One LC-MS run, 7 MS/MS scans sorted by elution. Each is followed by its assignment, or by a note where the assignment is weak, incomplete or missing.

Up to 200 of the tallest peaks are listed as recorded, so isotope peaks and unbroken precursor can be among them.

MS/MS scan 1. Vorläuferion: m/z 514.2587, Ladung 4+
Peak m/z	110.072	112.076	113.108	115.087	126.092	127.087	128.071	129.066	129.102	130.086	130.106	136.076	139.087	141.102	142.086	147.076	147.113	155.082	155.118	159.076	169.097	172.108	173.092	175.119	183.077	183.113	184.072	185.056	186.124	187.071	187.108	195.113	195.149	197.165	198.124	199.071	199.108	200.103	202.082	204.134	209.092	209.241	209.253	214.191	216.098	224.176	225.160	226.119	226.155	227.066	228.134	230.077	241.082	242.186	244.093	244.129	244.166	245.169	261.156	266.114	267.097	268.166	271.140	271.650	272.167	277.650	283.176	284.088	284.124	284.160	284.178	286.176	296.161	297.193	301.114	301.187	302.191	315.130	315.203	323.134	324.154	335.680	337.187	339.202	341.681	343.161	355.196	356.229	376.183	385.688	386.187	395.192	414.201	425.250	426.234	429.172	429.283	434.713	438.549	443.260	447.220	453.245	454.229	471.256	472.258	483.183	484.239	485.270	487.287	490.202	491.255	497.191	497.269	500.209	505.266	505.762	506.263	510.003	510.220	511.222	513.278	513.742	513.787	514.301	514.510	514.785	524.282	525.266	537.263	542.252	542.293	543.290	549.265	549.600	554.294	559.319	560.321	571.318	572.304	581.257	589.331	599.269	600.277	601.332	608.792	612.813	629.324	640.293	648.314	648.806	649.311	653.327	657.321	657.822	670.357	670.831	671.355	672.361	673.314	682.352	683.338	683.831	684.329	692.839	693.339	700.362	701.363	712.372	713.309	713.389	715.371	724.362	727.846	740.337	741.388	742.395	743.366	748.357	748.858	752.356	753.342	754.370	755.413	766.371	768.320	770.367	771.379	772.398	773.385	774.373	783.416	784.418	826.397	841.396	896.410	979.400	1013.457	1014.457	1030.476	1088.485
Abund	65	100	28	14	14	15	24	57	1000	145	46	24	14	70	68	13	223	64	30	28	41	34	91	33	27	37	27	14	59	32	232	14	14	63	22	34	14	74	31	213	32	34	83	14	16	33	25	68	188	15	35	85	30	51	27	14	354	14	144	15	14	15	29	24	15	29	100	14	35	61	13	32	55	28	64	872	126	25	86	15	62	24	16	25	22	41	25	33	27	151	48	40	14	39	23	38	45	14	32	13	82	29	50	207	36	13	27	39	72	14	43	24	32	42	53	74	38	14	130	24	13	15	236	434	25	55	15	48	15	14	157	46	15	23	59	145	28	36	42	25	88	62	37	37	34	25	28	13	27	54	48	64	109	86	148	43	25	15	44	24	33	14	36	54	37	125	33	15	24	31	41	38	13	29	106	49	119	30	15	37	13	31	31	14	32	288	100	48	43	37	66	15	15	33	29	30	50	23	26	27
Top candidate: KLNDAQAPKEEDNNK[Carboxymethyl]PGK
ID confidence: more likely than not
Alternative assignments: KLNDAQAPK[Carboxymethyl]EEDNNKPGK, less likely
Too few site-determining ions to place the modification firmly.
Ion assignments (best match):
y1-H2O: 129.102
y1-NH3: 130.086
y1-H2O isotope: 130.106
y1: 147.113
y2-H2O: 186.124
y2-NH3: 187.108
y2: 204.134
a2: 214.191
b2-H2O: 224.176
b2-NH3: 225.160
b2: 242.186
int. AQA: 271.140
b5^2: 271.650
y3-H2O: 283.176
y3-NH3: 284.160
int. APK: 297.193
int. NDA: 301.114
y3: 301.187
y3 isotope: 302.191
int. DAQ: 315.130
b6^2: 335.680
int. PKE-H2O: 337.187
b3-NH3: 339.202
int. LND: 343.161
int. PKE: 355.196
b3: 356.229
int. LNDA: 414.201
int. QAPK: 425.250
int. APKE: 426.234
int. NDAQ: 429.172
y11^3: 438.549
a4: 443.260
b12^3: 447.220
b4-H2O: 453.245
b4-NH3: 454.229
b4: 471.256
b4 isotope: 472.258
int. PKEE: 484.239
y4: 487.287
parent-NH3^4: 510.003
a5: 514.301
b5-H2O: 524.282
b5-NH3: 525.266
b5: 542.293
int. PKEED: 599.269
int. PKEED isotope: 600.277
y5: 601.332
y10^2: 608.792
b11^2: 612.813
y11-H2O^2: 648.314
y11-NH3^2: 648.806
y11-NH3^2 isotope: 649.311
b6-NH3: 653.327
y11^2: 657.321
y11^2 isotope: 657.822
b6: 670.357
b6 isotope: 671.355
b6 2nd isotope: 672.361
y12-H2O^2: 683.831
y12-NH3^2: 684.329
y12^2: 692.839
y12^2 isotope: 693.339
int. PKEEDN: 713.309
y6: 715.371
b7-NH3: 724.362
b7: 741.388
b7 isotope: 742.395
y13-NH3^2: 748.357
y13-NH3^2 isotope: 748.858
y9: 1088.485

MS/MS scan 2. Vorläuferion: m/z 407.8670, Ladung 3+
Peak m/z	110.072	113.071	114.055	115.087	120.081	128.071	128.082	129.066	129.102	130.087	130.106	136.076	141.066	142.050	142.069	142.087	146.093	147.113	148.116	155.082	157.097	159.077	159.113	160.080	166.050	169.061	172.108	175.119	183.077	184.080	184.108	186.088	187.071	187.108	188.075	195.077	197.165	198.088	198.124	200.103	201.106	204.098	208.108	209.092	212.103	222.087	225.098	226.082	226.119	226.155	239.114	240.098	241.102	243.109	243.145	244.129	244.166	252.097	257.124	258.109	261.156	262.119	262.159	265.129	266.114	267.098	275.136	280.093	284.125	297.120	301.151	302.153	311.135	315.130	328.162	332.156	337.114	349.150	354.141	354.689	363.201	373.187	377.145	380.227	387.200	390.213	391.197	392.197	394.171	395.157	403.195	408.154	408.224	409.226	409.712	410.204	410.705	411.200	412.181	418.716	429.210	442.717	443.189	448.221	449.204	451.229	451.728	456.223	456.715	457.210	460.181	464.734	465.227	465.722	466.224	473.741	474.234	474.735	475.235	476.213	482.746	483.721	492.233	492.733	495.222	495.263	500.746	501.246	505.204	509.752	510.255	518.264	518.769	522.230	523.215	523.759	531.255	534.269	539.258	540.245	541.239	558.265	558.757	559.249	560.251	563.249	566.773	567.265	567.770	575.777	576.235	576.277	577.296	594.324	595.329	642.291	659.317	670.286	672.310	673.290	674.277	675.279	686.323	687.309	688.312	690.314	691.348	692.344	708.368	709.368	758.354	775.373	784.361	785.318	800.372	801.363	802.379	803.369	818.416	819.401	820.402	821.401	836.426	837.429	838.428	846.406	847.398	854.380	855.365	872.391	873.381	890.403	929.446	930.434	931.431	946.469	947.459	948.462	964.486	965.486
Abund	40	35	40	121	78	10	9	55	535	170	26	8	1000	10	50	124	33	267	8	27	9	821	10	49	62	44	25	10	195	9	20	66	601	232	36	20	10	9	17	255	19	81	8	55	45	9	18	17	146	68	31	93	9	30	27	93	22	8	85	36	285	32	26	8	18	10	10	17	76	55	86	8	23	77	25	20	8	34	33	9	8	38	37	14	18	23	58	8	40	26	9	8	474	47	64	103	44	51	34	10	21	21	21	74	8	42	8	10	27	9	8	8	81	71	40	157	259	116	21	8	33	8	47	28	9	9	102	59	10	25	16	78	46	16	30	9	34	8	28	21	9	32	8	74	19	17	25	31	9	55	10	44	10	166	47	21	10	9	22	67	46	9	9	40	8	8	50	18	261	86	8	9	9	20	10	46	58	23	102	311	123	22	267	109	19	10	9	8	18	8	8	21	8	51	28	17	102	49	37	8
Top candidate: ADAQQNK[Carboxymethyl]FNK
ID confidence: more likely than not
Ion assignments:
imm. F: 120.081
y1-H2O: 129.102
y1-NH3: 130.087
y1-H2O isotope: 130.106
y1: 147.113
y1 isotope: 148.116
a2: 159.077
a2 isotope: 160.080
b2-H2O: 169.061
int. AQ-CO: 172.108
b2: 187.071
b2 isotope: 188.075
int. AQ: 200.103
int. AQ isotope: 201.106
b3-H2O: 240.098
b3-H2O isotope: 241.102
int. QN: 243.109
y2-H2O: 243.145
y2-NH3: 244.129
int. QQ: 257.124
b3: 258.109
y2: 261.156
int. FN: 262.119
y2 isotope: 262.159
int. NK[Carboxymethyl]: 301.151
int. NK[Carboxymethyl] isotope: 302.153
int. DAQ: 315.130
int. AQQ: 328.162
y5^2: 354.689
y3-H2O: 390.213
y3-NH3: 391.197
y3-NH3 isotope: 392.197
y6-NH3^2: 410.204
y6-NH3^2 isotope: 410.705
y6^2: 418.716
int. QNK[Carboxymethyl]: 429.210
int. DAQQ: 443.189
int. NK[Carboxymethyl]F: 448.221
y7-NH3^2: 474.234
y7-NH3^2 isotope: 474.735
y7-NH3^2 2nd isotope: 475.235
y7^2: 482.746
y8-NH3^2: 509.752
y8-NH3^2 isotope: 510.255
y8^2: 518.264
y8^2 isotope: 518.769
y9-H2O^2: 566.773
y9-NH3^2: 567.265
y9-NH3^2 isotope: 567.770
y9^2: 575.777
int. QNK[Carboxymethyl]F: 576.277
y4-NH3: 577.296
y4: 594.324
y4 isotope: 595.329
y5: 708.368
y5 isotope: 709.368
y6-NH3: 819.401
y6-NH3 isotope: 820.402
y6-NH3 2nd isotope: 821.401
y6: 836.426
y6 isotope: 837.429
y6 2nd isotope: 838.428
y7-NH3: 947.459
y7-NH3 isotope: 948.462
y7: 964.486
y7 isotope: 965.486

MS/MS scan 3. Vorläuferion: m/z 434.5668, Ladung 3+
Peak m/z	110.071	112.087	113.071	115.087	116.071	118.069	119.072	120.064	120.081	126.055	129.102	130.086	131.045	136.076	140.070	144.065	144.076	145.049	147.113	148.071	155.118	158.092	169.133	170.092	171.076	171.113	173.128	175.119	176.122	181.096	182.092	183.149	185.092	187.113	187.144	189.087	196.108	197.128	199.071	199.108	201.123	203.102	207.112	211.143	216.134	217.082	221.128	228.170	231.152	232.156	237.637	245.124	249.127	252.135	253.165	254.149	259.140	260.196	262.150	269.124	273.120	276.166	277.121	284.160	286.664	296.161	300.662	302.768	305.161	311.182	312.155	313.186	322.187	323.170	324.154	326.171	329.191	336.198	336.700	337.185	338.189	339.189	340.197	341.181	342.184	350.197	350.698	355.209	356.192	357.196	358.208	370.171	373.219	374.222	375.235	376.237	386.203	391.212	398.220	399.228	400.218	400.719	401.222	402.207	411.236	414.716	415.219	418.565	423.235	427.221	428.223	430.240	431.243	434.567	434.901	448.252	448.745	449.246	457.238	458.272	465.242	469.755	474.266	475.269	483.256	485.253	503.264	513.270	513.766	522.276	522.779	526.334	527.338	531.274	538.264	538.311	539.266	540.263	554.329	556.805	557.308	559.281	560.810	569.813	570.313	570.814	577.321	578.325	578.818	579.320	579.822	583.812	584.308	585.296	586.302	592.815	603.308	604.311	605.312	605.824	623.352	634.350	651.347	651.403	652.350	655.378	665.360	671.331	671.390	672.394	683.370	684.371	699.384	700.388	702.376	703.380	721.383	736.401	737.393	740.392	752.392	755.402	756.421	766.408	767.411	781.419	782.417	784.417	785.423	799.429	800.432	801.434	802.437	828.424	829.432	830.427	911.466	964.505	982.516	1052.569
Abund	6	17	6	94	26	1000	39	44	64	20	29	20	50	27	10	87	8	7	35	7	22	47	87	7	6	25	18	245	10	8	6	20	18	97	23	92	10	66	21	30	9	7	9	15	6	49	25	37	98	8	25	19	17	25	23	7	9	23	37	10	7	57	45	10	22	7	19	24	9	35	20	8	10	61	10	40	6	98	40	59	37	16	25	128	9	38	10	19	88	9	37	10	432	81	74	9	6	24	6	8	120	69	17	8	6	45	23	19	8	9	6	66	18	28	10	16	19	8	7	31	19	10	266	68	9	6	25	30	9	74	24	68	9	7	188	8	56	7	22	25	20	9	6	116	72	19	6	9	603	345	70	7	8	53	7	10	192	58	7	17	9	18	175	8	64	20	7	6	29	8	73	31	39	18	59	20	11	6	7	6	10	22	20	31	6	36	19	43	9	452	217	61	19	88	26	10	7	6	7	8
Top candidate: SPKSR[Methyl]EETPTR
ID confidence: about even
Alternative assignments: SPKSRE[Methyl]ETPTR, less likely; SPK[Methyl]SREETPTR, less likely
Too few site-determining ions to place the modification firmly.
Ion assignments (best match):
imm. R-NH3: 112.087
y1-NH3: 158.092
y1: 175.119
y1 isotope: 176.122
b2: 185.092
y3^2: 187.113
y4^2: 237.637
y2-NH3: 259.140
y2: 276.166
b3-NH3: 296.161
b3: 313.186
b6^2: 350.197
b6^2 isotope: 350.698
y3-H2O: 355.209
y3-NH3: 356.192
y3-NH3 isotope: 357.196
y3: 373.219
y3 isotope: 374.222
b4: 400.218
b4 isotope: 401.222
b7^2: 414.716
b7^2 isotope: 415.219
parent^3: 434.567
parent^3 isotope: 434.901
y4-NH3: 457.238
b8^2: 465.242
y4: 474.266
y4 isotope: 475.269
b9^2: 513.766
y5-H2O: 585.296
y5-H2O isotope: 586.302
y5: 603.308
y5 isotope: 604.311
y5 2nd isotope: 605.312
parent^2: 651.347
b6: 699.384
b6 isotope: 700.388
b7: 828.424
b7 isotope: 829.432
b8-H2O: 911.466

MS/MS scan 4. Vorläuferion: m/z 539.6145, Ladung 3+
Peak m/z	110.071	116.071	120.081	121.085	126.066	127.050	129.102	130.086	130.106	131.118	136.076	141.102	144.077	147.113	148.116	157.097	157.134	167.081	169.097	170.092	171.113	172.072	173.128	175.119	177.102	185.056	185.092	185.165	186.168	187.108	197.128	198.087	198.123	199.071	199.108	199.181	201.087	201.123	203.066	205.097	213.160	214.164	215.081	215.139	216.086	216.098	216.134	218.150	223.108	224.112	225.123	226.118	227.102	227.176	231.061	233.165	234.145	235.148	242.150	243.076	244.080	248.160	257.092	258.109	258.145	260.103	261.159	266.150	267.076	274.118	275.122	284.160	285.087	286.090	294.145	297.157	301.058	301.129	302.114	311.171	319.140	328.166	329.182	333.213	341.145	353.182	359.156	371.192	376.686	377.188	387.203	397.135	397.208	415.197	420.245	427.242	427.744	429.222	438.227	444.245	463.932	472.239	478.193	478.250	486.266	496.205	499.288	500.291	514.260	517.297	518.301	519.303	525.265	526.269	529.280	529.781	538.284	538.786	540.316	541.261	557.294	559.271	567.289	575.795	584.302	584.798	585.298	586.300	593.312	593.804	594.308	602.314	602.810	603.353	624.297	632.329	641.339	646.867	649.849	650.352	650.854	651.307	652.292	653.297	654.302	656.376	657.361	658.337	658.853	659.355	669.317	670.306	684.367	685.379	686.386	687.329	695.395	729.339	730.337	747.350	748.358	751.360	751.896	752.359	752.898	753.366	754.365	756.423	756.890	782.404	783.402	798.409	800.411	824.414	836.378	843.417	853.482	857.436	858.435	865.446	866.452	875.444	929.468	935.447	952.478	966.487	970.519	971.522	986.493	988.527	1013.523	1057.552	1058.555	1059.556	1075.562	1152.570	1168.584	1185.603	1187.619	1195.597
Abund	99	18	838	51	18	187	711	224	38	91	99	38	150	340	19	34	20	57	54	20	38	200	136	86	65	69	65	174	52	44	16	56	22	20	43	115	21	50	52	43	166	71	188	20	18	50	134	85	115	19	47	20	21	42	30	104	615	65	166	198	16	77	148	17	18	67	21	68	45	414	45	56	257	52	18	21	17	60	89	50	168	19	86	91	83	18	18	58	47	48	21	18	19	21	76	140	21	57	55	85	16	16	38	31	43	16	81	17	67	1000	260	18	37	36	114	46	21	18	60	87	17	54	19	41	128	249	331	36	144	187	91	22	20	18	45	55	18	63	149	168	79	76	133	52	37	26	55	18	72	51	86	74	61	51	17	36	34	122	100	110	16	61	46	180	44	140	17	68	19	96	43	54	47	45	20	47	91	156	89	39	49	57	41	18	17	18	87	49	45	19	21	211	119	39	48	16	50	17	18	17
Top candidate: no reliable match

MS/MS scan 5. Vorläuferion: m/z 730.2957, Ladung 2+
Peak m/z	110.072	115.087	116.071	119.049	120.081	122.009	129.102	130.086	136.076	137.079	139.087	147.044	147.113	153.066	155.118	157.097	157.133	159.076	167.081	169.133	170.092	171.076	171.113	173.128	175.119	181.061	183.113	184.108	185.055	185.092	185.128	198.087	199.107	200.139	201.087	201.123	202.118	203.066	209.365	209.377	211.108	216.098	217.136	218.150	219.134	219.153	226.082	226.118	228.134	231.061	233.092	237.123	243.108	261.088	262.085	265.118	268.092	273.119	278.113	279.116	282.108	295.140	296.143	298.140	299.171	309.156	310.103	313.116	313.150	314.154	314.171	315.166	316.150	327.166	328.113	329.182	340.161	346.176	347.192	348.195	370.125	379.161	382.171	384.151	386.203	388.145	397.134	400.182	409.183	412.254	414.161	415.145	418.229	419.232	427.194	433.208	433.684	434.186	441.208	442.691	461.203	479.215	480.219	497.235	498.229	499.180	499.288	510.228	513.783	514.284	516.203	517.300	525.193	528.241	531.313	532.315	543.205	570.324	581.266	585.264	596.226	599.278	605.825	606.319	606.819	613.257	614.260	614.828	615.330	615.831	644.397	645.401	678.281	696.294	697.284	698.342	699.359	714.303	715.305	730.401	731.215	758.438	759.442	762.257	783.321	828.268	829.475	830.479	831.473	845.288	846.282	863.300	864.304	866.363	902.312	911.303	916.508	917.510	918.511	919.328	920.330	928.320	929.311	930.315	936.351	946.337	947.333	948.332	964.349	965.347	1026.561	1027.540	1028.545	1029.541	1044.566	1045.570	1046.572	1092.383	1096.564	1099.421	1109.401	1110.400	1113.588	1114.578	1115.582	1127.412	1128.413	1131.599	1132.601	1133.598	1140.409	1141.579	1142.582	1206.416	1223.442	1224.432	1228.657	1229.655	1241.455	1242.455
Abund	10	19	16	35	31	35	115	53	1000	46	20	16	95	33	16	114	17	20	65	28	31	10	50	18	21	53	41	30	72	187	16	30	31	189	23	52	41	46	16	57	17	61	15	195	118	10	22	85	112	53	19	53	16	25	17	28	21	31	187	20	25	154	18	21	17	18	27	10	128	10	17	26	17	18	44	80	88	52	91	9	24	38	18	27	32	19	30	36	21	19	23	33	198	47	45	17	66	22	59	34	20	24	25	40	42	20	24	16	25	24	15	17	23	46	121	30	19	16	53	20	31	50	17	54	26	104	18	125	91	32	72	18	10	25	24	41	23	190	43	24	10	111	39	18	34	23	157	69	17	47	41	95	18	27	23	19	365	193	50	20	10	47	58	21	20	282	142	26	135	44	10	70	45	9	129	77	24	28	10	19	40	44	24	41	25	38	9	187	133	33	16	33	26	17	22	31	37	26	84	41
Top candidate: TPQNSADC[Methylthio]TYNLS
ID confidence: almost certain
Ion assignments:
imm. Y: 136.076
imm. Y isotope: 137.079
a2: 171.113
b2: 199.107
y2-H2O: 201.123
y2: 219.134
int. NSA: 273.119
a3: 299.171
b3-H2O: 309.156
y3-H2O: 315.166
y3-NH3: 316.150
b3: 327.166
int. PQN: 340.161
int. TYN: 379.161
int. NSAD: 388.145
int. PQNS: 427.194
b4: 441.208
y4-NH3: 479.215
int. PQNSA: 498.229
b5-H2O: 510.228
b5: 528.241
b6-H2O: 581.266
b6: 599.278
int. PQNSAD: 613.257
int. PQNSAD isotope: 614.260
b7-H2O: 696.294
b7-NH3: 697.284
b7: 714.303
b7 isotope: 715.305
b8-H2O: 845.288
b8: 863.300
b8 isotope: 864.304
a9: 936.351
b9-H2O: 946.337
b9-H2O isotope: 947.333
b9-H2O 2nd isotope: 948.332
b9: 964.349
b9 isotope: 965.347
a10: 1099.421
b10-H2O: 1109.401
b10-H2O isotope: 1110.400
b10: 1127.412
b10 isotope: 1128.413
b11-H2O: 1223.442
b11-NH3: 1224.432
b11: 1241.455
b11 isotope: 1242.455

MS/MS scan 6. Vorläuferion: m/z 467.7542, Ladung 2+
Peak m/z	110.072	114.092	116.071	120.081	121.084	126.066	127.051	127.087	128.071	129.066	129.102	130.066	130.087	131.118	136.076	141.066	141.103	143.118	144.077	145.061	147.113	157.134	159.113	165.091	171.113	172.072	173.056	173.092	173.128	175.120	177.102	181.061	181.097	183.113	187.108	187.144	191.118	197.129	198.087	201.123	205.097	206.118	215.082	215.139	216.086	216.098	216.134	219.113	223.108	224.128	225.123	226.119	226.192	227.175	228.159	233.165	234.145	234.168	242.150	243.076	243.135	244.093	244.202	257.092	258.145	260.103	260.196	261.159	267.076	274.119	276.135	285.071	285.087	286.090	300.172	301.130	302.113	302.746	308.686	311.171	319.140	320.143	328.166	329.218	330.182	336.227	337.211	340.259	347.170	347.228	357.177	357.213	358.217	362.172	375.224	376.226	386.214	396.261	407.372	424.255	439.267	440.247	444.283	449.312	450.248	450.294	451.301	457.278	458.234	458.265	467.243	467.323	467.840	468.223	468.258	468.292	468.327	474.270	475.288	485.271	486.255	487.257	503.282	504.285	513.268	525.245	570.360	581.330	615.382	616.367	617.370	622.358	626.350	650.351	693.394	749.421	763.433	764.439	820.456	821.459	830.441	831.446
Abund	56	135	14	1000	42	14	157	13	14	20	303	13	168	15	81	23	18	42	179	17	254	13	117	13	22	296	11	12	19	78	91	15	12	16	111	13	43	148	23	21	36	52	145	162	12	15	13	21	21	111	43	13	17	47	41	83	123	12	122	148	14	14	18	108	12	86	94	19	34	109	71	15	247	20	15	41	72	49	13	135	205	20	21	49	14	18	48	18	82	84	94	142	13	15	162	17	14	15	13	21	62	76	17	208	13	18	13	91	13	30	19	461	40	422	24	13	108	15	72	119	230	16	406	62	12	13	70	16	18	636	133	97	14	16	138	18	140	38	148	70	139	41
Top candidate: NGFIQS[Formyl]LK
ID confidence: highly likely
Ion assignments:
imm. F: 120.081
imm. F isotope: 121.084
y1-H2O: 129.102
y1-NH3: 130.087
a2: 144.077
y1: 147.113
b2: 172.072
int. GF-CO: 177.102
int. GF: 205.097
int. QS[Formyl]-CO: 216.098
int. FI-CO: 233.165
int. FI-CO isotope: 234.168
int. IQ: 242.150
int. QS[Formyl]: 244.093
y2: 260.196
int. FI: 261.159
y5-NH3^2: 300.172
b3-H2O: 301.130
b3-NH3: 302.113
y5^2: 308.686
b3: 319.140
b3 isotope: 320.143
int. IQS[Formyl]: 357.177
y3-H2O: 357.213
y3-H2O isotope: 358.217
y3: 375.224
y3 isotope: 376.226
y4-H2O: 485.271
y4-NH3: 486.255
y4-NH3 isotope: 487.257
y4: 503.282
y4 isotope: 504.285
y5: 616.367
y5 isotope: 617.370
y6: 763.433
y6 isotope: 764.439
y7: 820.456
y7 isotope: 821.459

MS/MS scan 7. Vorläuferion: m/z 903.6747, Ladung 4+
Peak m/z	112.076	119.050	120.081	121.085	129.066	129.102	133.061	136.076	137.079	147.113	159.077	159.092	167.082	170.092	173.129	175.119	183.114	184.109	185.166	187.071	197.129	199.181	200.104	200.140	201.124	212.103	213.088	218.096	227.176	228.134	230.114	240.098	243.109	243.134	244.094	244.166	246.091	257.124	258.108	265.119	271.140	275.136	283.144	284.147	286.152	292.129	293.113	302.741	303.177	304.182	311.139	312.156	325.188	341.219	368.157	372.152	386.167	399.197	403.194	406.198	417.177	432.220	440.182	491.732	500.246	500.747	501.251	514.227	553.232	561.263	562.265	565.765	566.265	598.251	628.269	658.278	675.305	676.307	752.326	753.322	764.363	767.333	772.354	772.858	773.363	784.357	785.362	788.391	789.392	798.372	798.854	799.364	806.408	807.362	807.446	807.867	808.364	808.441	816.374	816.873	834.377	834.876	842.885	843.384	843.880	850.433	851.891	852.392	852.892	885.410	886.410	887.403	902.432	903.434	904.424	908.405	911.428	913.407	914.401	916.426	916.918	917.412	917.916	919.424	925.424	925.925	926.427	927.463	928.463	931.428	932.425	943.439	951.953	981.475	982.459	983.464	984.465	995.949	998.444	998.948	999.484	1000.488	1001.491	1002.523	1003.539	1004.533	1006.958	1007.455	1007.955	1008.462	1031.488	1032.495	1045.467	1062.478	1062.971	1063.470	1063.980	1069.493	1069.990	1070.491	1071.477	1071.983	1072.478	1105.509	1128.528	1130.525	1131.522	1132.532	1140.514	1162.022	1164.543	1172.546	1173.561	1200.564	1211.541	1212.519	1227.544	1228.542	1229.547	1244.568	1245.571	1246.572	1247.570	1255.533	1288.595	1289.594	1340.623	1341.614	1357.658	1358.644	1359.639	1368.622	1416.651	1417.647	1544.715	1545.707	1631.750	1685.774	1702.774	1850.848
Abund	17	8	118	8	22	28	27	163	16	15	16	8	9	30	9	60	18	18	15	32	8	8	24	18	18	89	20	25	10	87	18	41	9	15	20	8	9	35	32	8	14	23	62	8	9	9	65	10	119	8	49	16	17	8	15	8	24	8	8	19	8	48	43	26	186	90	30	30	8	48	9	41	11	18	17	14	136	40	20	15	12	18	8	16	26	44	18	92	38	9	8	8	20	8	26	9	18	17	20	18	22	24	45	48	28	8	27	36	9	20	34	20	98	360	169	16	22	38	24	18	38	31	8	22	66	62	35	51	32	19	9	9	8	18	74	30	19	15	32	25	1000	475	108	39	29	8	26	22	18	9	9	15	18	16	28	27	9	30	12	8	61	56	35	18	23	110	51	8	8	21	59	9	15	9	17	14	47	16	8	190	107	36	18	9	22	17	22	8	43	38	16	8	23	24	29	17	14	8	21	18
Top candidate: ADAQQNK[Formyl]FNKDQQSAFYEILNMPNLNEEQR
ID confidence: highly likely
Ion assignments:
imm. F: 120.081
imm. F isotope: 121.085
imm. Y: 136.076
imm. Y isotope: 137.079
a2: 159.077
y1: 175.119
int. PN-CO: 184.109
b2: 187.071
int. IL-CO: 199.181
int. AQ: 200.104
int. LN-CO: 200.140
int. PN: 212.103
int. NM-CO: 218.096
int. IL: 227.176
int. LN: 228.134
a3: 230.114
b3-H2O: 240.098
int. QN: 243.109
int. EI: 243.134
int. DQ: 244.094
int. NM: 246.091
int. QQ: 257.124
b3: 258.108
int. YE-CO: 265.119
int. NK[Formyl]: 271.140
int. FY-CO: 283.144
int. FY-CO isotope: 284.147
y2-NH3: 286.152
int. YE: 293.113
y2: 303.177
y2 isotope: 304.182
int. FY: 311.139
int. PNL: 325.188
int. ILN: 341.219
b4-H2O: 368.157
int. DQQ: 372.152
b4: 386.167
int. QNK[Formyl]: 399.197
int. YEI: 406.198
y3: 432.220
int. FYE: 440.182
y8-NH3^2: 491.732
y8^2: 500.246
y8^2 isotope: 500.747
y8^2 2nd isotope: 501.251
b5: 514.227
y4: 561.263
y4 isotope: 562.265
y9^2: 565.765
y9^2 isotope: 566.265
b6: 628.269
y5-NH3: 658.278
y5: 675.305
y5 isotope: 676.307
b7-NH3: 767.333
b13^2: 772.858
b13^2 isotope: 773.363
b7: 784.357
b7 isotope: 785.362
y6: 788.391
y6 isotope: 789.392
b14-H2O^2: 807.362
b14-NH3^2: 807.867
b14^2: 816.374
b14^2 isotope: 816.873
b15-H2O^2: 842.885
b15-H2O^2 isotope: 843.384
b15-H2O^2 2nd isotope: 843.880
b15^2: 851.891
b15^2 isotope: 852.392
b15^2 2nd isotope: 852.892
y7-NH3: 885.410
a8: 903.434
b16-H2O^2: 916.426
b16-NH3^2: 916.918
b16-NH3^2 isotope: 917.412
b16-NH3^2 2nd isotope: 917.916
b16^2: 925.424
b16^2 isotope: 925.925
b16^2 2nd isotope: 926.427
b8: 931.428
b8 isotope: 932.425
y8-H2O: 981.475
y8-NH3: 982.459
y8-NH3 isotope: 983.464
y8-NH3 2nd isotope: 984.465
b17-NH3^2: 998.444
b17-NH3^2 isotope: 998.948
y8: 999.484
y8 isotope: 1000.488
y8 2nd isotope: 1001.491
b17^2: 1006.958
b17^2 isotope: 1007.455
b17^2 2nd isotope: 1007.955
b17^2 3rd isotope: 1008.462
b9: 1045.467
b18-H2O^2: 1062.478
b18-NH3^2: 1062.971
b18-NH3^2 isotope: 1063.470
b18-NH3^2 2nd isotope: 1063.980
b18^2: 1071.477
b18^2 isotope: 1071.983
b18^2 2nd isotope: 1072.478
y9: 1130.525
y9 isotope: 1131.522
y9 2nd isotope: 1132.532
b10: 1173.561
y10-NH3: 1227.544
y10-NH3 isotope: 1228.542
y10-NH3 2nd isotope: 1229.547
y10: 1244.568
y10 isotope: 1245.571
y10 2nd isotope: 1246.572
y10 3rd isotope: 1247.570
b11: 1288.595
b11 isotope: 1289.594
y11-NH3: 1340.623
y11: 1357.658
b12: 1416.651
b12 isotope: 1417.647
b13: 1544.715
b13 isotope: 1545.707
b14: 1631.750
b15: 1702.774

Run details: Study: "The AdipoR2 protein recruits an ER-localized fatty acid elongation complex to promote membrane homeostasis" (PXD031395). The study's record names Caenorhabditis elegans and Homo sapiens. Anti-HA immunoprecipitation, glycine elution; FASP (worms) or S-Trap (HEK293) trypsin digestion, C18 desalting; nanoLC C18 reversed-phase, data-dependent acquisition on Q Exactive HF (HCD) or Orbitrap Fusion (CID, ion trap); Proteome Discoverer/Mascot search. Sample details: strain: HEK293; material: cells; extract: anti-HA immunoprecipitate; method: Q Exactive HF, HCD. The proteins were cleaved with trypsin. The spectra were recorded with HCD fragmentation.